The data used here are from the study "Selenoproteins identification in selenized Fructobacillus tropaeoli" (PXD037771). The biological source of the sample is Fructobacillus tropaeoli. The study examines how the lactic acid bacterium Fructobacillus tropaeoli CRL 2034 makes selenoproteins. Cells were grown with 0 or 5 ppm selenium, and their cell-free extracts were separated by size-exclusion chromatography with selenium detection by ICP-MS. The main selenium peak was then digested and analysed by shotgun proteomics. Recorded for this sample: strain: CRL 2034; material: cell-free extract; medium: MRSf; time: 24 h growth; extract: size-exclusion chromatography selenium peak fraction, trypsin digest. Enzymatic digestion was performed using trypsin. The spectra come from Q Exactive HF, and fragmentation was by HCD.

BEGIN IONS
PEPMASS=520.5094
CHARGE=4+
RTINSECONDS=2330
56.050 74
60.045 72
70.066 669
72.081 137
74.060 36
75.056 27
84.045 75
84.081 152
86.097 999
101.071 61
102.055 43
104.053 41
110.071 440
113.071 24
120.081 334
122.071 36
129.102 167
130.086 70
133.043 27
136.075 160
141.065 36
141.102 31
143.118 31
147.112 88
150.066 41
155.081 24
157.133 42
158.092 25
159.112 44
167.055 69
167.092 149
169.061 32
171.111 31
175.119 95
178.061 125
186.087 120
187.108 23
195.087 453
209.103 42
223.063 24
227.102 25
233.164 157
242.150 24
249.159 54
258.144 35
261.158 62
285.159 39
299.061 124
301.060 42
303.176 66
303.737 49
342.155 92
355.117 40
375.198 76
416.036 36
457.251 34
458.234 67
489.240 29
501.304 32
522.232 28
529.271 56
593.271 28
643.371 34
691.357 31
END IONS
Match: GHFLAGYGHPEAGHIM[Oxidation]IQK, low
Peak annotations:
  70.066 imm. P
  74.060 y1++
  84.045 imm. E-H2O
  84.081 imm. K-NH3
  86.097 imm. L/I
  101.071 imm. Q
  102.055 imm. E
  104.053 imm. M
  110.071 imm. H
  120.081 imm. F
  129.102 y1-H2O
  130.086 y1-NH3
  136.075 imm. Y
  147.112 y1
  167.092 a2
  195.087 b2
  227.102 int. PE
  233.164 int. FL-CO
  242.150 int. IQ
  258.144 y2-NH3
  261.158 int. FL
  342.155 b3
  457.251 y8++